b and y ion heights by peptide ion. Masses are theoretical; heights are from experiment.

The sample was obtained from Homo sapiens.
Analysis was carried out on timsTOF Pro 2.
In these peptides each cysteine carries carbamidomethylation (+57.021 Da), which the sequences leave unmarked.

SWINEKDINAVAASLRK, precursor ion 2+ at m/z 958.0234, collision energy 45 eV
• m_z 274.119 | height 38.18 | label b2+
• m_z 387.203 | height 70.02 | label b3+
• m_z 501.246 | height 100.00 | label b4+
• m_z 630.288 | height 88.18 | label b5+
• m_z 645.404 | height 89.11 | label y6+
• m_z 744.473 | height 79.98 | label y7+
• m_z 815.510 | height 73.63 | label y8+
• m_z 873.410 | height 73.63 | label b7+
• m_z 929.553 | height 25.46 | label y9+
• m_z 1042.637 | height 53.61 | label y10+
• m_z 1157.664 | height 39.99 | label y11+
• m_z 1171.574 | height 48.19 | label b10+
• m_z 1285.759 | height 51.81 | label y12+
• m_z 1341.680 | height 23.63 | label b12+

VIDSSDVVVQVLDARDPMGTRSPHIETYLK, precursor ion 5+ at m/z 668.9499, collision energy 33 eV
• m_z 328.187 | height 73.78 | label b3+
• m_z 423.260 | height 60.30 | label y3+
• m_z 617.278 | height 48.93 | label b6+
• m_z 653.350 | height 71.63 | label y5+
• m_z 701.378 | height 84.38 | label y12++
• m_z 716.346 | height 34.03 | label b7+
• m_z 815.415 | height 86.52 | label b8+
• m_z 815.424 | height 100.00 | label y14++
• m_z 903.493 | height 75.20 | label y7+
• m_z 986.507 | height 41.85 | label y17++
• m_z 1000.546 | height 55.32 | label y8+
• m_z 1087.578 | height 36.18 | label y9+
• m_z 1150.097 | height 52.49 | label y20++
• m_z 1214.126 | height 58.89 | label y21++

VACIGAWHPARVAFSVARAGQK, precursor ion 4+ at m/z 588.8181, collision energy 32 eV
• m_z 331.143 | height 74.32 | label b3+
• m_z 365.222 | height 12.16 | label y7++
• m_z 403.230 | height 6.29 | label y4+
• m_z 408.738 | height 11.55 | label y8++
• m_z 444.228 | height 10.52 | label b4+
• m_z 482.272 | height 18.76 | label y9++
• m_z 501.249 | height 23.19 | label b5+
• m_z 517.791 | height 14.12 | label y10++
• m_z 559.331 | height 11.24 | label y5+
• m_z 567.325 | height 14.12 | label y11++
• m_z 572.286 | height 9.17 | label b6+
• m_z 610.311 | height 30.52 | label b11++
• m_z 630.368 | height 31.23 | label y6+
• m_z 645.375 | height 12.06 | label y12++
• m_z 680.894 | height 9.80 | label y13++
• m_z 729.420 | height 100.00 | label y14++
• m_z 729.437 | height 16.28 | label y7+
• m_z 758.365 | height 6.49 | label b7+
• m_z 797.950 | height 85.25 | label y15++
• m_z 812.414 | height 5.15 | label b15++
• m_z 816.469 | height 18.46 | label y8+
• m_z 890.990 | height 51.86 | label y16++
• m_z 895.424 | height 5.46 | label b8+
• m_z 926.508 | height 5.46 | label y17++
• m_z 955.019 | height 97.41 | label y18++
• m_z 963.537 | height 19.80 | label y9+
• m_z 1011.561 | height 16.19 | label y19++
• m_z 1034.574 | height 8.45 | label y10+
• m_z 1091.576 | height 5.67 | label y20++
• m_z 1133.643 | height 6.39 | label y11+
• m_z 1219.615 | height 5.46 | label b11+
• m_z 1457.834 | height 5.57 | label y14+

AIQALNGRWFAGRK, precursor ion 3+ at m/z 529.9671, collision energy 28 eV
• m_z 313.187 | height 20.23 | label b3+
• m_z 360.235 | height 20.00 | label y3+
• m_z 431.272 | height 15.45 | label y4+
• m_z 489.275 | height 23.86 | label y8++
• m_z 497.308 | height 20.68 | label b5+
• m_z 546.297 | height 25.68 | label y9++
• m_z 578.341 | height 32.96 | label y5+
• m_z 579.314 | height 25.90 | label b10++
• m_z 602.839 | height 41.60 | label y10++
• m_z 638.357 | height 52.49 | label y11++
• m_z 643.344 | height 19.54 | label b12++
• m_z 668.373 | height 19.54 | label b7+
• m_z 702.386 | height 100.00 | label y12++
• m_z 758.928 | height 22.95 | label y13++
• m_z 764.420 | height 23.41 | label y6+
• m_z 824.474 | height 14.09 | label b8+
• m_z 977.543 | height 14.09 | label y8+

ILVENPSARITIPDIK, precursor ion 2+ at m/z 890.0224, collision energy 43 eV
• m_z 260.197 | height 74.85 | label y2+
• m_z 472.277 | height 100.00 | label y4+
• m_z 569.329 | height 69.53 | label b5+
• m_z 585.361 | height 57.62 | label y5+
• m_z 686.408 | height 72.17 | label y6+
• m_z 753.414 | height 37.08 | label b7+
• m_z 824.451 | height 49.00 | label b8+
• m_z 980.552 | height 45.04 | label b9+
• m_z 1194.684 | height 16.55 | label b11+
• m_z 1210.715 | height 49.66 | label y11+
• m_z 1307.768 | height 84.77 | label b12+
• m_z 1453.801 | height 61.57 | label y13+
• m_z 1519.848 | height 7.29 | label b14+
• m_z 1632.932 | height 37.74 | label b15+

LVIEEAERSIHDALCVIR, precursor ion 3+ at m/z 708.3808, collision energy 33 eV
• m_z 288.203 | height 36.35 | label y2+
• m_z 326.244 | height 67.87 | label b3+
• m_z 455.286 | height 81.84 | label b4+
• m_z 492.258 | height 52.10 | label y8++
• m_z 514.275 | height 48.49 | label b9++
• m_z 547.302 | height 54.54 | label y4+
• m_z 592.316 | height 65.48 | label y10++
• m_z 639.346 | height 61.82 | label b11++
• m_z 655.366 | height 67.87 | label b6+
• m_z 660.386 | height 41.21 | label y5+
• m_z 670.367 | height 6.67 | label y11++
• m_z 696.859 | height 52.10 | label b12++
• m_z 731.423 | height 98.78 | label y6+
• m_z 732.378 | height 92.14 | label b13++
• m_z 770.407 | height 100.00 | label y13++
• m_z 784.409 | height 54.54 | label b7+
• m_z 834.928 | height 52.10 | label y14++
• m_z 846.450 | height 45.46 | label y7+
• m_z 899.449 | height 91.50 | label y15++
• m_z 918.470 | height 29.69 | label b16++
• m_z 955.991 | height 84.86 | label y16++
• m_z 975.012 | height 40.60 | label b17++
• m_z 983.509 | height 48.49 | label y8+
• m_z 1005.525 | height 79.39 | label y17++
• m_z 1027.542 | height 46.66 | label b9+
• m_z 1096.593 | height 56.35 | label y9+
• m_z 1140.626 | height 22.42 | label b10+

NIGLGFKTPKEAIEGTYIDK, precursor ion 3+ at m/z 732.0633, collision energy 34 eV
• m_z 228.134 | height 17.04 | label b2+
• m_z 262.140 | height 24.34 | label y2+
• m_z 285.156 | height 23.45 | label b3+
• m_z 375.224 | height 26.54 | label y3+
• m_z 398.240 | height 36.06 | label b4+
• m_z 455.261 | height 21.68 | label b5+
• m_z 505.264 | height 20.13 | label y9++
• m_z 528.814 | height 39.82 | label b10++
• m_z 538.287 | height 9.52 | label y4+
• m_z 569.785 | height 36.94 | label y10++
• m_z 593.335 | height 45.14 | label b11++
• m_z 602.330 | height 15.04 | label b6+
• m_z 628.854 | height 23.67 | label b12++
• m_z 639.335 | height 9.74 | label y5+
• m_z 682.359 | height 30.98 | label y12++
• m_z 685.396 | height 28.98 | label b13++
• m_z 696.356 | height 36.94 | label y6+
• m_z 730.425 | height 2.66 | label b7+
• m_z 732.883 | height 36.28 | label y13++
• m_z 749.917 | height 31.20 | label b14++
• m_z 796.930 | height 22.35 | label y14++
• m_z 825.399 | height 38.50 | label y7+
• m_z 828.951 | height 20.35 | label b16++
• m_z 831.472 | height 21.02 | label b8+
• m_z 870.464 | height 36.06 | label y15++
• m_z 898.975 | height 31.86 | label y16++
• m_z 910.483 | height 16.15 | label b17++
• m_z 938.483 | height 40.26 | label y8+
• m_z 955.517 | height 31.42 | label y17++
• m_z 967.025 | height 29.42 | label b18++
• m_z 984.028 | height 100.00 | label y18++
• m_z 1009.520 | height 21.90 | label y9+
• m_z 1024.539 | height 14.38 | label b19++
• m_z 1040.570 | height 17.70 | label y19++
• m_z 1056.620 | height 13.05 | label b10+
• m_z 1138.563 | height 14.60 | label y10+
• m_z 1266.658 | height 2.21 | label y11+
• m_z 1363.710 | height 22.12 | label y12+
• m_z 1464.758 | height 10.17 | label y13+
• m_z 1555.848 | height 12.39 | label b15+
• m_z 1656.896 | height 13.05 | label b16+

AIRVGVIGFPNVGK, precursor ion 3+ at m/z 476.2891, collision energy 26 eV
• m_z 303.203 | height 34.67 | label y3+
• m_z 341.230 | height 40.65 | label b3+
• m_z 440.298 | height 35.06 | label b4+
• m_z 497.319 | height 41.82 | label b5+
• m_z 514.298 | height 75.29 | label y5+
• m_z 596.388 | height 67.72 | label b6+
• m_z 661.367 | height 19.52 | label y6+
• m_z 709.472 | height 28.30 | label b7+
• m_z 718.388 | height 100.00 | label y7+
• m_z 766.493 | height 11.16 | label b8+
• m_z 831.472 | height 54.20 | label y8+
• m_z 913.562 | height 26.29 | label b9+